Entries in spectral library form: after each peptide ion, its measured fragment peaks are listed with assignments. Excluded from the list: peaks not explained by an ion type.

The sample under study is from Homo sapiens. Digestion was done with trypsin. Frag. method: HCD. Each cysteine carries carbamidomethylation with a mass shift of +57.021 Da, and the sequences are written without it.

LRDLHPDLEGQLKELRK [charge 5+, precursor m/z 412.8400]
[110.073, 224][imm. H] [129.104, 311][y1-H2O]
[213.089, 177][int(PD)] [318.188, 160][b5²⁺]
[385.222, 330][b3] [393.766, 158][y6²⁺]
[409.239, 131][p-H2O⁵⁺] [424.229, 999][b7²⁺]
[449.285, 131][y7-NH3²⁺] [475.945, 165][y12³⁺]
[480.771, 310][b8²⁺] [486.308, 331][y8²⁺]
[498.309, 175][b4] [541.824, 214][y9-H2O²⁺]
[550.829, 178][y9²⁺] [607.374, 211][y10²⁺]
[635.368, 571][b5] [673.443, 172][y5]
Confidence in the match: 99%